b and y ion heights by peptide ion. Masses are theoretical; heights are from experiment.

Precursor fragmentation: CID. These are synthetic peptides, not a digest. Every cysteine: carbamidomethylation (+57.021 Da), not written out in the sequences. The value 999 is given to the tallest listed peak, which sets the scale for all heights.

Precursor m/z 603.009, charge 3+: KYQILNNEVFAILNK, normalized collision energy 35
244.166 (90) <y4++>
261.156 (110) <y2>
353.218 (110) <y6++>
374.240 (220) <y3>
380.721 (80) <b6++>
402.753 (70) <y7++>
437.743 (40) <b7++>
467.274 (60) <y8++>
487.324 (250) <y4>
502.264 (480) <b8++>
524.295 (130) <y9++>
533.308 (20) <b4>
551.798 (939) <b9++>
558.361 (340) <y5>
581.317 (70) <y10++>
625.332 (150) <b10++>
637.859 (30) <y11++>
660.851 (300) <b11++>
705.429 (999) <y6>
717.393 (380) <b12++>
760.435 (170) <b6>
773.935 (330) <b13++>
804.498 (180) <y7>
830.956 (90) <b14++>
839.962 (10) <y14++>
874.478 (30) <b7>
933.540 (60) <y8>
1003.521 (100) <b8>
1047.583 (60) <y9>
1102.589 (50) <b9>

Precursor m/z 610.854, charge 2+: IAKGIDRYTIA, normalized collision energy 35
185.128 (20) <b2>
203.139 (60) <y2>
299.682 (10) <b6++>
313.223 (30) <b3>
370.245 (50) <b4>
377.732 (20) <b7++>
426.235 (20) <y7++>
459.264 (50) <b8++>
467.250 (20) <y4>
483.329 (110) <b5>
509.788 (370) <b9++>
518.793 (999) <y9++>
554.311 (260) <y10++>
566.330 (979) <b10++>
598.356 (80) <b6>
623.351 (190) <y5>
738.378 (250) <y6>
754.457 (60) <b7>
851.462 (130) <y7>
908.484 (799) <y8>
917.520 (80) <b8>
1018.568 (130) <b9>
1036.579 (80) <y9>
1107.616 (10) <y10>

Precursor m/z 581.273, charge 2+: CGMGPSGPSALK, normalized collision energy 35
218.059 (90) <b2>
260.197 (50) <y2>
330.190 (30) <y7++>
331.234 (40) <y3>
349.100 (430) <b3>
378.716 (50) <y8++>
406.121 (130) <b4>
407.227 (30) <y9++>
472.747 (60) <y10++>
501.258 (20) <y11++>
503.174 (10) <b5>
515.319 (80) <y5>
572.340 (999) <y6>
590.206 (10) <b6>
647.228 (10) <b7>
659.372 (30) <y7>
756.425 (480) <y8>
813.446 (799) <y9>
831.312 (20) <b9>
902.349 (50) <b10>
944.487 (150) <y10>
1001.508 (20) <y11>
1015.434 (100) <b11>

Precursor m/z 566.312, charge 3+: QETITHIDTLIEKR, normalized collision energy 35
175.119 (94) <y1>
258.108 (62) <b2>
273.174 (94) <y4++>
303.214 (500) <y2>
329.716 (94) <y5++>
359.156 (31) <b3>
380.240 (406) <y6++>
432.257 (219) <y3>
437.753 (125) <y7++>
469.733 (62) <b8++>
472.240 (31) <b4>
494.295 (250) <y8++>
520.256 (62) <b9++>
545.341 (687) <y4>
562.825 (94) <y9++>
613.349 (999) <y10++>
633.340 (31) <b11++>
658.425 (125) <y5>
669.891 (125) <y11++>
697.862 (94) <b12++>
710.347 (31) <b6>
720.414 (624) <y12++>
759.472 (156) <y6>
761.909 (62) <b13++>
784.936 (94) <y13++>
874.499 (187) <y7>
987.583 (62) <y8>

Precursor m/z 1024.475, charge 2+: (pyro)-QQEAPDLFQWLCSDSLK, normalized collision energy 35
347.229 (20) <y3>
369.140 (40) <b3>
440.178 (160) <b4>
462.256 (20) <y4>
549.288 (60) <y5>
652.257 (90) <b6>
709.319 (260) <y6>
765.341 (240) <b7>
804.890 (999) <y13++>
822.403 (230) <y7>
840.409 (450) <y14++>
904.930 (70) <y15++>
912.410 (190) <b8>
1008.482 (270) <y8>
1040.468 (20) <b9>
1136.541 (360) <y9>
1226.548 (220) <b10>
1283.609 (360) <y10>
1339.632 (130) <b11>
1396.693 (40) <y11>
1499.662 (30) <b12>
1511.720 (10) <y12>
1608.773 (240) <y13>
1701.721 (20) <b14>

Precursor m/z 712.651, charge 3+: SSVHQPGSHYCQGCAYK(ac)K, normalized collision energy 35
240.644 (20) <y3++>
274.140 (10) <b3>
317.218 (50) <y2>
318.659 (20) <b6++>
347.169 (10) <b7++>
356.178 (10) <y5++>
384.689 (20) <y6++>
411.199 (90) <b4>
448.718 (10) <y7++>
459.215 (40) <b9++>
480.282 (20) <y3>
528.734 (30) <y8++>
539.257 (240) <b5>
540.747 (100) <b10++>
551.319 (40) <y4>
610.265 (60) <y9++>
620.762 (60) <b11++>
636.310 (20) <b6>
678.795 (40) <y10++>
684.791 (130) <b12++>
693.331 (30) <b7>
750.822 (40) <y12++>
768.371 (100) <y6>
780.363 (20) <b8>
793.317 (30) <b14++>
799.348 (999) <y13++>
828.836 (60) <b15++>
863.377 (60) <y14++>
896.429 (100) <y7>
910.367 (100) <b16++>
917.422 (70) <b9>
931.907 (250) <y15++>
981.441 (30) <y16++>
995.420 (110) <b17++>
1056.460 (110) <y8>
1219.523 (70) <y9>
1597.689 (10) <y13>

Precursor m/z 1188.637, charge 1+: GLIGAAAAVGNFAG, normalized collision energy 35
483.293 (20) <b6>
554.330 (50) <b7>
564.278 (40) <y6>
625.367 (170) <b8>
635.315 (100) <y7>
706.352 (230) <y8>
724.435 (350) <b9>
777.389 (30) <y9>
781.457 (60) <b10>
848.426 (20) <y10>
895.500 (130) <b11>
905.448 (80) <y11>
1018.532 (60) <y12>
1042.568 (999) <b12>
1113.605 (749) <b13>

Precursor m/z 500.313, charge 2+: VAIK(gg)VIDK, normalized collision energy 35
147.113 (30) <y1>
171.113 (100) <b2>
262.140 (190) <y2>
284.197 (40) <b3>
358.719 (20) <y5++>
375.224 (140) <y3>
415.261 (999) <y6++>
427.261 (10) <b7++>
450.779 (190) <y7++>
474.292 (240) <y4>
526.335 (110) <b4>
625.403 (120) <b5>
716.430 (450) <y5>
738.487 (230) <b6>
829.514 (410) <y6>
853.514 (150) <b7>
900.551 (90) <y7>

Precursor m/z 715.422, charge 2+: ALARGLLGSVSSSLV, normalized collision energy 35
231.170 (36) <y2>
318.202 (24) <y3>
405.234 (36) <y4>
412.267 (36) <b4>
469.288 (24) <b5>
469.793 (36) <b10++>
492.266 (132) <y5>
513.309 (120) <b11++>
556.825 (36) <b12++>
582.372 (999) <b6>
591.335 (710) <y6>
600.341 (289) <b13++>
623.362 (24) <y13++>
656.883 (470) <b14++>
678.367 (36) <y7>
695.456 (433) <b7>
735.388 (120) <y8>
752.478 (84) <b8>
839.510 (144) <b9>
848.472 (132) <y9>
938.578 (578) <b10>
1018.578 (24) <y11>
1025.610 (180) <b11>
1112.642 (132) <b12>
1199.674 (180) <b13>

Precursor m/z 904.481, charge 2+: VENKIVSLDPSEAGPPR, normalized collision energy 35
343.161 (20) <b3>
369.224 (10) <y3>
426.246 (30) <y4>
471.256 (70) <b4>
497.283 (60) <y5>
584.340 (190) <b5>
656.343 (20) <b12++>
683.409 (190) <b6>
713.358 (20) <y7>
733.404 (40) <y14++>
770.441 (90) <b7>
790.426 (170) <y15++>
810.410 (999) <y8>
883.525 (170) <b8>
925.437 (320) <y9>
998.552 (450) <b9>
1038.521 (120) <y10>
1125.553 (490) <y11>
1224.622 (519) <y12>
1311.679 (40) <b12>
1337.706 (180) <y13>
1382.716 (20) <b13>
1439.738 (20) <b14>

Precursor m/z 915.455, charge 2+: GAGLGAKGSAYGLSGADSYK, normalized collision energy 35
299.171 (20) <b4>
310.176 (30) <y2>
356.193 (10) <b5>
385.711 (10) <b10++>
397.208 (140) <y3>
427.230 (60) <b6>
467.243 (20) <b11++>
512.235 (40) <y4>
530.751 (20) <y10++>
552.296 (30) <b13++>
555.325 (60) <b7>
566.269 (30) <y11++>
583.272 (50) <y5>
595.812 (20) <b14++>
609.786 (30) <y12++>
612.346 (70) <b8>
624.323 (50) <b15++>
638.296 (30) <y13++>
640.294 (110) <y6>
659.841 (20) <b16++>
699.378 (80) <b9>
702.344 (80) <y14++>
717.355 (40) <b17++>
727.326 (240) <y7>
737.862 (90) <y15++>
760.871 (60) <b18++>
766.373 (90) <y16++>
770.416 (90) <b10>
822.915 (110) <y17++>
840.410 (529) <y8>
842.402 (90) <b19++>
851.426 (430) <y18++>
886.944 (40) <y19++>
897.431 (999) <y9>
933.479 (90) <b11>
990.500 (30) <b12>
1060.495 (190) <y10>
1103.584 (110) <b13>
1131.532 (120) <y11>
1190.616 (70) <b14>
1218.564 (100) <y12>
1247.638 (30) <b15>
1275.585 (490) <y13>
1318.675 (40) <b16>
1403.680 (120) <y14>
1433.702 (220) <b17>
1474.717 (30) <y15>
1520.734 (30) <b18>
1531.739 (80) <y16>
1683.797 (60) <b19>
1701.844 (20) <y18>

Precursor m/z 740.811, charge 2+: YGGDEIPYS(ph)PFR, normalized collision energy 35
393.140 (140) <b4>
419.240 (70) <y3>
423.681 (10) <y6++>
522.183 (70) <b5>
586.238 (30) <y4>
602.258 (20) <y9++>
635.267 (360) <b6>
659.279 (30) <y11++>
732.320 (230) <b7>
749.302 (70) <y5>
846.355 (999) <y6>
895.383 (30) <b8>
959.439 (120) <y7>
1088.481 (10) <y8>